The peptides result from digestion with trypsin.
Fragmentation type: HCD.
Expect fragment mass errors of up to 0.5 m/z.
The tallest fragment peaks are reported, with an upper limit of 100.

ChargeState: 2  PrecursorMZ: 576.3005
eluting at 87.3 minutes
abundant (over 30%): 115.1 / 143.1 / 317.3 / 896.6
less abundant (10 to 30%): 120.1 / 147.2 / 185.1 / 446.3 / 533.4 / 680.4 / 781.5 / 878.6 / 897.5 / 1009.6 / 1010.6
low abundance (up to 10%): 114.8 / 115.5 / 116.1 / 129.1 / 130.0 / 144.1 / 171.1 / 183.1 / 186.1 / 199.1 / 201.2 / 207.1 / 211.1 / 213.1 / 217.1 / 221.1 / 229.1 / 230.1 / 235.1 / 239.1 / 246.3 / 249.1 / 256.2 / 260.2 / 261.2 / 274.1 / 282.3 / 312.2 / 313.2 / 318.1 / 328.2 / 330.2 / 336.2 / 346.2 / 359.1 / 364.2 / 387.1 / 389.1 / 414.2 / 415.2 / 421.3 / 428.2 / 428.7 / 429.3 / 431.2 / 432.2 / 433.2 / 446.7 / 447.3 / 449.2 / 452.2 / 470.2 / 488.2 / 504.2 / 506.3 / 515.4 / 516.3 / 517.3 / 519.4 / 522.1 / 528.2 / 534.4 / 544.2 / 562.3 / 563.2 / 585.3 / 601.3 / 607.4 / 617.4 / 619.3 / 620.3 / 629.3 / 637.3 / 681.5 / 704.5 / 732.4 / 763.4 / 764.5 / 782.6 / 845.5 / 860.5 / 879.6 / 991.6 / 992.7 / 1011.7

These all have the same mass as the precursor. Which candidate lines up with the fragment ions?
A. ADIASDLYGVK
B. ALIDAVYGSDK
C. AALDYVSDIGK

C, peptide AALDYVSDIGK. Per candidate, the matched b and y ions number 3 for A, 3 for B and 12 for C.

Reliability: very likely, 95%
Annotated peaks: a2 = 115.1, b2 = 143.1, y8 = 896.6, y3 = 317.3, y9 = 1009.6, y7 = 781.5, y8 13C = 897.5, y1 = 147.2, y8-H2O = 878.6, y9 13C = 1010.6, y7 13C = 782.6, y1-H2O = 129.1, b3 = 256.2, b5 = 534.4, y5++ = 260.2, y9-H2O = 991.6, y8-H2O 13C = 879.6, y9-H2O 13C = 992.7, y4-NH3 = 415.2, y4-H2O = 414.2, y7-H2O = 763.4, y7-H2O 13C = 764.5